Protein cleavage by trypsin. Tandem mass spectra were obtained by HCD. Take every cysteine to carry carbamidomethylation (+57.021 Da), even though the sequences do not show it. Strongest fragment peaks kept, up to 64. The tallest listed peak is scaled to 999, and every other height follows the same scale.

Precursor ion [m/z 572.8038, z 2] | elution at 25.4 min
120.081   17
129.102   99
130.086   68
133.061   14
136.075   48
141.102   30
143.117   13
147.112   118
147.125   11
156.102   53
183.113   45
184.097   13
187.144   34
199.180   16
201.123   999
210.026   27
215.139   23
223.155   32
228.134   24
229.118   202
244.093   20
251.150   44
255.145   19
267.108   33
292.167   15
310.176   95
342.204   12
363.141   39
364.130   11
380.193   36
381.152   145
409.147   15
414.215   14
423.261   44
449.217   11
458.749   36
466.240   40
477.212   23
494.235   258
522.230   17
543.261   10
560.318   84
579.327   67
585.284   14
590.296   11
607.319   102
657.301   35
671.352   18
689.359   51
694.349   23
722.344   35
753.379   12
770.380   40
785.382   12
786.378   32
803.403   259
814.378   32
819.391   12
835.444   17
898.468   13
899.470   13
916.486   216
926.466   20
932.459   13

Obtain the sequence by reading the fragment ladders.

The precursor appears at m/z 572.8038 with charge 2+; its neutral mass is 1143.593 Da.

Start at 19.018 (water plus a proton) and follow the y series from the C-terminus:
y1 147.112: +128.094 = K
y2 310.176: +163.064 = Y
y3 423.261: +113.085 = L/I
y4 560.318: +137.057 = H
y5 689.359: +129.041 = E
y6 803.403: +114.044 = N
y7 916.486: +113.083 = L/I
Subtracting the last y ion from MH+: 228.11 = a gap (could be D + L/I, or E + V, in either order)

b ladder, read from the N-terminal end, beginning with a proton (1.007):
b2 229.118: +228.111 = a gap (could be D + L/I, or E + V, or M + P, in either order)
b3 342.204: +113.086 = L/I
b5 585.284: +243.080 = a gap (could be D + Q, or E + N, in either order)
b6 722.344: +137.060 = H
MH+ less water exceeds the last b ion by 404.25, corresponding to an open gap

What the steps support is {228.111}LNEHLYK; they leave the rest open. Leu and Ile weigh the same, so both are written L.

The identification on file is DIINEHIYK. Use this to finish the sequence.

228.111 = DI (calculated 228.111)
Total: 1143.592 Da calculated, 1143.593 Da from the precursor.

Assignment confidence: 0.99
Annotation: y1-H2O 129.102; y1-NH3 130.086; imm Y 136.075; y1 147.112; a2 201.123; internal-HI-CO 223.155; internal-IN 228.134; b2 229.118; internal-NE 244.093; internal-HI 251.150; internal-EH 267.108; y2-H2O 292.167; y2 310.176; b3 342.204; internal-NEH-H2O 363.141; internal-EHI 380.193; internal-NEH 381.152; internal-HIY 414.215; y3 423.261; y7++ 458.749; internal-INEH 494.235; y4 560.318; b5 585.284; y5-H2O 671.352; y5 689.359; a6 694.349; b6 722.344; y6-NH3 786.378; y6 803.403; y7-H2O 898.468; y7-NH3 899.470; y7 916.486